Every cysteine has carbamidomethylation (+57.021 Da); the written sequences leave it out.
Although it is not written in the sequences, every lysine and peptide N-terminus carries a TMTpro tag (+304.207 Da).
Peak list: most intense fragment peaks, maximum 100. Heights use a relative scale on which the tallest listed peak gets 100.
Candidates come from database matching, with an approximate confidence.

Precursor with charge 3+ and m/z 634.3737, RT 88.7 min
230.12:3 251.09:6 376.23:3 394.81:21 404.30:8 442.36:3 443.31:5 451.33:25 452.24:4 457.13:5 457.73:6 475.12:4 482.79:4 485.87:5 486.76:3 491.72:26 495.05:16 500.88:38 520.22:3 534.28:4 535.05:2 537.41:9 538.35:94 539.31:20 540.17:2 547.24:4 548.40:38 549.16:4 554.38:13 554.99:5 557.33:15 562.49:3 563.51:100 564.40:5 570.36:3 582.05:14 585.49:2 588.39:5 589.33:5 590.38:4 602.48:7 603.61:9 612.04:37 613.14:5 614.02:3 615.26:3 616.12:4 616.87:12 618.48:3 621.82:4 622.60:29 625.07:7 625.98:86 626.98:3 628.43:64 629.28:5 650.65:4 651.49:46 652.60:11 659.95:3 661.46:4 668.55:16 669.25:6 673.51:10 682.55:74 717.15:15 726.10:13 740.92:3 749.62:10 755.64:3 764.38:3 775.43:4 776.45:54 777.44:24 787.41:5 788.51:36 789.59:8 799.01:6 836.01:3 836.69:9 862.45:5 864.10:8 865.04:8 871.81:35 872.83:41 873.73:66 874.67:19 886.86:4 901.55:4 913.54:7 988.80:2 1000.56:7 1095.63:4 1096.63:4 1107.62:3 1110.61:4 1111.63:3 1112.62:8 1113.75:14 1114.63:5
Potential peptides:
- VSVADHSLHLSK, probability 0.99
Modifications: only the fixed ones | Monoisotopic mass: 1900.1027 Da | Bonds covered: 9 of 11 | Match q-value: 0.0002 | From protein: Peroxiredoxin-4 (PRDX4, Q13162) | Precursor neutral mass: 1900.099 Da
Fragment matches: 563.51 -> y7++, 538.35 -> y2, 625.98 -> b9++, 682.55 -> b10++, 628.43 -> p-H2O+++, 776.45 -> b5, 651.49 -> y3, 548.40 -> b8-H2O++, 500.88 -> b7++, 788.51 -> y4, 491.72 -> b7-H2O++, 451.33 -> y1, 777.44 -> b5 13C, 394.81 -> y4++, 539.31 -> y2 13C, 495.05 -> y6++, 557.33 -> b8++, 717.15 -> b11-H2O++, 1113.75 -> b8, 554.38 -> y7-H2O++, 726.10 -> b11++, 616.87 -> b9-H2O++, 652.60 -> y3 13C, 673.51 -> b10-H2O++, 749.62 -> y11++, 404.30 -> b1, 789.59 -> y4 13C, 913.54 -> b6, 1000.56 -> b7, 1114.63 -> b8 13C, 452.24 -> y1 13C, 661.46 -> b4, 1095.63 -> b8-H2O, 901.55 -> y5, 562.49 -> a3

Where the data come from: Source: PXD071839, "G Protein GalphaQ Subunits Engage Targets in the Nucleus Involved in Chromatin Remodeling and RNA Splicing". This sample is of Homo sapiens origin. Experimental condition: strain: HEK293A; material: cells; extract: streptavidin pulldown of biotinylated proteins; multiplexed conditions: Galphaq(Q209L)-TurboID, Galphaq(wild type)-TurboID, TurboID-CaaX control. Cleaved with trypsin. Instrument: Orbitrap Fusion (fragmentation by CID). Fragments were measured at unit resolution, so match them within 0.5 m/z.